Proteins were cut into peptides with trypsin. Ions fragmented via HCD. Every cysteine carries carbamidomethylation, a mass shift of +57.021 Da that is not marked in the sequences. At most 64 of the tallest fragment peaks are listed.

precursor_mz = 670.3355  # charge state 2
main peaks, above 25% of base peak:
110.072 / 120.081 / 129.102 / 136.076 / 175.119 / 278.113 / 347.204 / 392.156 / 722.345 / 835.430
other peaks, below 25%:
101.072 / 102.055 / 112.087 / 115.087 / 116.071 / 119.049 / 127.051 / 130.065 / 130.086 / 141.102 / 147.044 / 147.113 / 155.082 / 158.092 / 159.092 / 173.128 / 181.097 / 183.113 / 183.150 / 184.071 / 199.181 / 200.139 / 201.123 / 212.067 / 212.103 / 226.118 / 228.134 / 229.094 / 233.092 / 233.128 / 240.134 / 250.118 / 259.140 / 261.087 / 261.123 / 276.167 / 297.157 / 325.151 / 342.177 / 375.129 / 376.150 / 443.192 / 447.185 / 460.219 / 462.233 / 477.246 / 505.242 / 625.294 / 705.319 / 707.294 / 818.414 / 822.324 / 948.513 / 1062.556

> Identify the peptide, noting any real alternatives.
YNNILPYDATR, probability 0.99

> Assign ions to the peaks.
112.087 [imm(R-NH3)]; 136.076 [imm(Y)]; 158.092 [y1-NH3]; 175.119 [y1]; 200.139 [internal NI-CO]; 228.134 [internal NI]; 229.094 [internal NN]; 233.128 [internal PY-CO]; 250.118 [a2]; 259.140 [y2-NH3]; 261.087 [b2-NH3]; 261.123 [internal PY]; 276.167 [y2]; 278.113 [b2]; 342.177 [internal NNI]; 347.204 [y3]; 375.129 [b3-NH3]; 376.150 [internal PYD]; 392.156 [b3]; 447.185 [internal PYDA]; 462.233 [y4]; 477.246 [a4]; 505.242 [b4]; 625.294 [y5]; 705.319 [y6-NH3]; 722.345 [y6]; 835.430 [y7]; 948.513 [y8]; 1062.556 [y9]

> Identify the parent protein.
Receptor-type tyrosine-protein phosphatase beta (PTPRB, P23467), residues 1733 to 1743.

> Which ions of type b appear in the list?
b2, b3 and b4.

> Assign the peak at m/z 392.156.
The ion b3 accounts for m/z 392.156: the first 3 residues (YNN), charge 1+.